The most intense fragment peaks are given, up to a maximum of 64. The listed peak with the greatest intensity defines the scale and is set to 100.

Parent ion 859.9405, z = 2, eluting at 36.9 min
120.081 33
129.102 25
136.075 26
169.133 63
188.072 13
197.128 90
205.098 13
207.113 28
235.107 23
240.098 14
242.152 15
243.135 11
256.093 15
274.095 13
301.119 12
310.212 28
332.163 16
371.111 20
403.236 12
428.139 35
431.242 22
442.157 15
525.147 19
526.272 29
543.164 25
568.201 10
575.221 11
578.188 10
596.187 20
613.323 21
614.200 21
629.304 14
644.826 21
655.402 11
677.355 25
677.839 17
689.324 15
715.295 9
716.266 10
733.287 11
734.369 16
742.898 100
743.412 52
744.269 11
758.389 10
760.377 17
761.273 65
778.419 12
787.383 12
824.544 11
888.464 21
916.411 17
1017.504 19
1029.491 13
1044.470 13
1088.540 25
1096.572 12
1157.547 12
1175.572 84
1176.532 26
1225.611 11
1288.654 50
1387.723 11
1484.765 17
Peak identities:
y4 526.27
y5 689.32
y6 760.38
y7 888.46
y8 1017.50
y9 1088.54
y10 1175.57
y11 1288.65
y11^2+ 644.83
y12 1387.72
y13 1484.77
y13^2+ 742.90
y14^2+ 778.42
b2 235.11
b3 332.16
y2-H2O 242.15
y2-NH3 243.14
y10-H2O 1157.55
y13-NH3^2+ 734.37
b6-H2O 613.32
a2 207.11
PVI internal 310.21
Y immonium 136.08
Call: YAPVISAEKAYHEQL [0.99]
Modified residues: none
Precursor mass error: -0.6 ppm
Explained intensity: 42%
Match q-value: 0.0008

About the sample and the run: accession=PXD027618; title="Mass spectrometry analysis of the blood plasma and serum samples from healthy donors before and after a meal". Sample source (organism): Homo sapiens. Sample details: material: blood serum; clinical group: healthy; extract: endogenous peptides (below 10 kDa ultrafiltrate, C18 desalted). The peptides were measured without protease digestion. Acquisition instrument: Q Exactive HF.